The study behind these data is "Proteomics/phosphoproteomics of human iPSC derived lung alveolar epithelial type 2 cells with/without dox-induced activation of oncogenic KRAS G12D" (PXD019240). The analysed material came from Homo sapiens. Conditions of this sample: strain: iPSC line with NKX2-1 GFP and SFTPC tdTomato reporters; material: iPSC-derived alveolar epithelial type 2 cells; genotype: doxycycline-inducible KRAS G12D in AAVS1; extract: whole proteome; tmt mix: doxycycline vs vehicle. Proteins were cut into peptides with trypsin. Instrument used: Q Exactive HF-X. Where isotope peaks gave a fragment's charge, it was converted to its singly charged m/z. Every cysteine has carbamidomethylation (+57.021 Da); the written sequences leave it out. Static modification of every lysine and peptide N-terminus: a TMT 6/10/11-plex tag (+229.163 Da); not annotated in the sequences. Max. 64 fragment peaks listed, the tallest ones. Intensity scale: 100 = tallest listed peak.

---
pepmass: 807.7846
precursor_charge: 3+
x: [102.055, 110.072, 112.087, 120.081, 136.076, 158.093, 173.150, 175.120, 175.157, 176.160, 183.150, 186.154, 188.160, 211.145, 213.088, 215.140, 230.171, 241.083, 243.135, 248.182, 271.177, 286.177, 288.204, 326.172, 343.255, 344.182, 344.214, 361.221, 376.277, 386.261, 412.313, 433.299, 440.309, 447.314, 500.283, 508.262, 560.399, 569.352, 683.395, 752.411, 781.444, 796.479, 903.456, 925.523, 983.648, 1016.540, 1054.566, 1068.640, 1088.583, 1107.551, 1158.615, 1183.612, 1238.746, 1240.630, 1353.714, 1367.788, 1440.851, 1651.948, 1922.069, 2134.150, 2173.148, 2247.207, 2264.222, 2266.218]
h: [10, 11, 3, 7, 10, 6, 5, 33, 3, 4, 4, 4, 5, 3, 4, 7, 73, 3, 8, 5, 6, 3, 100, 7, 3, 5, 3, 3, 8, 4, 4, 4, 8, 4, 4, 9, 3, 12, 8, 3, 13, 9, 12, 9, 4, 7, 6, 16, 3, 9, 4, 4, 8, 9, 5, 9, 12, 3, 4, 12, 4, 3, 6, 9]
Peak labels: 175.120 (y(1) +R) | 288.204 (y(2) +L) | 500.283 (y(4) +PD) | 1068.640 (y(7) +PKN) | 1238.746 (y(9) +GL) | 1367.788 (y(10) +E) | 440.309 (b(2) +PL) | 569.352 (b(3) +E) | 683.395 (b(4) +N) | 796.479 (b(5) +L) | 925.523 (b(6) +E) | 1054.566 (b(7) +E) | 1183.612 (b(8) +E) | 1240.630 (b(9) +G) | 1353.714 (b(10) +L) | 1922.069 (b(13) +PKN) | 2134.150 (b(15) +PD) | 158.093 (y(1)-NH3) | 271.177 (y(2)-NH3) | 412.313 (a(2)) | 183.150 (LP-CO internal) | 211.145 (LP internal) | 213.088 (PD internal) | 215.140 (LE-CO internal) | 243.135 (LE internal) | 326.172 (PDL internal) | 781.444 (PKNPD internal) | 102.055 (immonium E) | 112.087 (immonium R-NH3) | 230.171 (whole tag)
Candidates:
#1 PLENLEEEGLPKNPDLR (0.99)
Monoisotopic mass: 2420.3317 Da
Matched intensity: 68%
Cleavages seen: 12 of 16
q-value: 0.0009
Protein: 26S proteasome non-ATPase regulatory subunit 6 (PSMD6, Q15008)
Species: Homo sapiens